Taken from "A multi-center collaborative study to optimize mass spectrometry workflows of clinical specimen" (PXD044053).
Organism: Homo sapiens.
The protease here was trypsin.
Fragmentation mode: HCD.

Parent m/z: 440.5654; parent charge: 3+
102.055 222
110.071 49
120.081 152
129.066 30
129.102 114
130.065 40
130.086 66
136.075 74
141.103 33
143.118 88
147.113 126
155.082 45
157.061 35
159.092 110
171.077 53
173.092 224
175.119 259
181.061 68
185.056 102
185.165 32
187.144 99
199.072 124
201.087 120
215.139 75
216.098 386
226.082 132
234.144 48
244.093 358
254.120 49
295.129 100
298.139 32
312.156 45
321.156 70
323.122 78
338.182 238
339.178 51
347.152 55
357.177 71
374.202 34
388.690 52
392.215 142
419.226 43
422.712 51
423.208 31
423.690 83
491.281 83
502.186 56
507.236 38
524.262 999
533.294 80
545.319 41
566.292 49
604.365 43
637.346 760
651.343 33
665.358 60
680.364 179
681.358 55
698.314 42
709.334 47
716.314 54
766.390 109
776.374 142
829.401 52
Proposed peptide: DDDRITLVGSTK (0.90)
Modified residues: none; Formula: C54H94N16O22; Mass error: +1.1 ppm; Matched intensity: 13%; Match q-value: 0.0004; Protein's organism: Homo sapiens; Neutral mass: 1318.674 Da; Order not shown by the fragments: D3-R4, I5-T6, G9-T11
Identified fragments:
102.055 222 none
110.071 49 none
120.081 152 none
129.066 30 none
129.102 114 y(1)-H2O
130.065 40 none
130.086 66 y(1)-NH3
136.075 74 none
141.103 33 none
143.118 88 none
147.113 126 y(1)
155.082 45 none
157.061 35 none
159.092 110 y(3)-H2O²⁺
171.077 53 none
173.092 224 none
175.119 259 none
181.061 68 none
185.056 102 none
185.165 32 none
187.144 99 none
199.072 124 none
201.087 120 none
215.139 75 none
216.098 386 none
226.082 132 none
234.144 48 none
244.093 358 none
254.120 49 none
295.129 100 none
298.139 32 none
312.156 45 none
321.156 70 none
323.122 78 none
338.182 238 none
339.178 51 none
347.152 55 none
357.177 71 none
374.202 34 y(4)-H2O
388.690 52 none
392.215 142 y(4)
419.226 43 none
422.712 51 none
423.208 31 none
423.690 83 none
491.281 83 y(5)
502.186 56 b(4)
507.236 38 none
524.262 999 none
533.294 80 none
545.319 41 y(10)²⁺
566.292 49 none
604.365 43 y(6)
637.346 760 none
651.343 33 none
665.358 60 none
680.364 179 none
681.358 55 none
698.314 42 b(6)-H2O
709.334 47 none
716.314 54 b(6)
766.390 109 none
776.374 142 none
829.401 52 b(7)